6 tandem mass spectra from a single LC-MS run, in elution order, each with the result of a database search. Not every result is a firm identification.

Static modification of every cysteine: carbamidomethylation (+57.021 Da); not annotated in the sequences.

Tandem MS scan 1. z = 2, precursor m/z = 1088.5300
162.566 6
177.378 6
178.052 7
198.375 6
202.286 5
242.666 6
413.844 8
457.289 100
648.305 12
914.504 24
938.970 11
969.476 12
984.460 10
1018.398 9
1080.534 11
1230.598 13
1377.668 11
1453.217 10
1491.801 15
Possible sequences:
- NADGTLNLFNWECAIPGRK | possible, 60%
Assignments: 457.289 = y4, 1230.598 = y10, 1377.668 = y11

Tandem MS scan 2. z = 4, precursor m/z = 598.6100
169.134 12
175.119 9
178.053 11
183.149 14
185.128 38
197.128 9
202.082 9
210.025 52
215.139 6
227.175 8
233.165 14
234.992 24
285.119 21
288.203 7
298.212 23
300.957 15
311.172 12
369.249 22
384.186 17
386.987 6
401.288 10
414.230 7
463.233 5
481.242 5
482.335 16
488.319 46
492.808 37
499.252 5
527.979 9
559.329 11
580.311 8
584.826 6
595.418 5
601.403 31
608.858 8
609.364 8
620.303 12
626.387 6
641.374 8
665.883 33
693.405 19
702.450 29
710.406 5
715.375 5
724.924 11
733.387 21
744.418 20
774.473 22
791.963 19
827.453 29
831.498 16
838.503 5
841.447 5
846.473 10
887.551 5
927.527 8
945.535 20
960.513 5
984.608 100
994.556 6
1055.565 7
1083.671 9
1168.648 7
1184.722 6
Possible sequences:
- ALIAIITNPVNSTVPIASEVLKK | confident, 99%
Assignments: 774.473 = y7, 887.551 = y8, 984.608 = y9, 492.808 = y9²⁺, 1083.671 = y10, 1184.722 = y11, 693.405 = y13²⁺, 527.979 = y15³⁺, 185.128 = b2, 298.212 = b3, 369.249 = b4, 482.335 = b5, 595.418 = b6, 311.172 = internal-NPV, 499.252 = internal-PVNST

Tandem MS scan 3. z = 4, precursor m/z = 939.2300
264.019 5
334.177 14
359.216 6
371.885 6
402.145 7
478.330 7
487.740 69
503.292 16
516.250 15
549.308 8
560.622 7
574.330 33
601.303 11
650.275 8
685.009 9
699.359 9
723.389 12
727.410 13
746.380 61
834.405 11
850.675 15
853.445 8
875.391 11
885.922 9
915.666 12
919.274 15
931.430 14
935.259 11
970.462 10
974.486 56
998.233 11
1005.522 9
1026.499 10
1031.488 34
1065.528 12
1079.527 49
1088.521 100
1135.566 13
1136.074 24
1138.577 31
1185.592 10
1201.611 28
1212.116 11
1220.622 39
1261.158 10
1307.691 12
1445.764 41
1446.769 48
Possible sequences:
- AVIPANLIDDKTIYHLNPCGSFIIGGPMGDAGLTGR | possible, 60%
Assignments: 503.292 = y5, 574.330 = y6, 746.380 = y8, 487.740 = y10²⁺, 1031.488 = y11, 516.250 = y11²⁺, 1088.521 = y12, 1201.611 = y13, 601.303 = y13²⁺, 1220.622 = b22²⁺, 549.308 = b6-NH3, 1005.522 = b10-NH3, 1138.577 = b21-NH3²⁺, 1212.116 = b22-NH3²⁺, 402.145 = internal-PCGS

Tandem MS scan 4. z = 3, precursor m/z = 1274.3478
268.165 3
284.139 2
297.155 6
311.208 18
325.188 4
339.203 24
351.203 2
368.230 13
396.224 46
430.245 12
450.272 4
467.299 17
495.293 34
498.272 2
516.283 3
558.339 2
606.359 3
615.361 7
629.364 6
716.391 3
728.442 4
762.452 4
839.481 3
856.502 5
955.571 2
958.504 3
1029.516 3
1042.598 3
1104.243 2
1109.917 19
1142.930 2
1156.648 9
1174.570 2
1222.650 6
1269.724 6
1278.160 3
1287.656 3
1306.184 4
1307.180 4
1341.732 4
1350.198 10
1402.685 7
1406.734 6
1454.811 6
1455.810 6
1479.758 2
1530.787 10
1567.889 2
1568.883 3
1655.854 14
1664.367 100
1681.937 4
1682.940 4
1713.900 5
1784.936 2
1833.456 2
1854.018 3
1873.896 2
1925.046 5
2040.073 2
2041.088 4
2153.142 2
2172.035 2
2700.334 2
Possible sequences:
- GVPAAVPGITFLSGGQSELDATANLNAINSVQLGKPWK | confident, 99%
Assignments: 430.245 = y3, 558.339 = y4, 615.361 = y5, 728.442 = y6, 856.502 = y7, 955.571 = y8, 1042.598 = y9, 1156.648 = y10, 1269.724 = y11, 1454.811 = y13, 1567.889 = y14, 1681.937 = y15, 1854.018 = y17, 1925.046 = y18, 2040.073 = y19, 2153.142 = y20, 1306.184 = y25²⁺, 1479.758 = y28²⁺, 325.188 = b4, 396.224 = b5, 495.293 = b6, 762.452 = b9, 839.481 = y7-NH3, 368.230 = a5, 467.299 = a6, 268.165 = internal-VPA, 339.203 = internal-VPAA, 516.283 = internal-PGITF, 629.364 = internal-PGITFL, 1455.810 = y13 13C, 1568.883 = y14 13C, 1682.940 = y15 13C, 2041.088 = y19 13C

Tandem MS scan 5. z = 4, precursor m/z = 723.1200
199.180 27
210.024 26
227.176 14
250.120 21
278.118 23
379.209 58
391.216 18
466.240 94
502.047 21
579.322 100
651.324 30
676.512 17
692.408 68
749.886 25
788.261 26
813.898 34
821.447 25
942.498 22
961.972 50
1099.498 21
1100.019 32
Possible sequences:
- NYPDDNHKPEIAIALTEFELLSGFR | probable, 90%
Assignments: 379.209 = y3, 466.240 = y4, 579.322 = y5, 692.408 = y6, 821.447 = y7, 278.118 = b2, 250.120 = a2, 199.180 = internal-LL-CO, 227.176 = internal-LL

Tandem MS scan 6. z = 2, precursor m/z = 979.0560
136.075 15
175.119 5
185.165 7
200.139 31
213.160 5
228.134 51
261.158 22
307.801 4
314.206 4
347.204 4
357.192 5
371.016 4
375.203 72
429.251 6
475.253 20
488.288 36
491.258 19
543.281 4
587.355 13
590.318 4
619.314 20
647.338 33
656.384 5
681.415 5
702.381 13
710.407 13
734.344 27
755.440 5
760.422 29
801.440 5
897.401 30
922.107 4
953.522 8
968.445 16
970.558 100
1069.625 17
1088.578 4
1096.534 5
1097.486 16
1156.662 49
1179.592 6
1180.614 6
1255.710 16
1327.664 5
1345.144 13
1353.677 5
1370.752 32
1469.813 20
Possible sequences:
- NIFLVDVSVPIIGTLDNK | confident, 99%
Assignments: 261.158 = y2, 590.318 = y5, 647.338 = y6, 760.422 = y7, 970.558 = y9, 1069.625 = y10, 1156.662 = y11, 1255.710 = y12, 1370.752 = y13, 1469.813 = y14, 228.134 = b2, 375.203 = b3, 488.288 = b4, 587.355 = b5, 702.381 = b6, 801.440 = b7, 953.522 = y9-NH3, 357.192 = b3-H2O, 200.139 = a2, 347.204 = a3, 185.165 = internal-LV-CO, 213.160 = internal-LV, 475.253 = internal-FLVD

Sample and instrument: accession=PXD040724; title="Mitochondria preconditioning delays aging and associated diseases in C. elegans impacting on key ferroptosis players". Sample: Caenorhabditis elegans. Conditions of this sample: material: whole worms; extract: tryptic digest of worm lysate. The enzyme used for digestion was trypsin. Mass spectrometer: Q Exactive.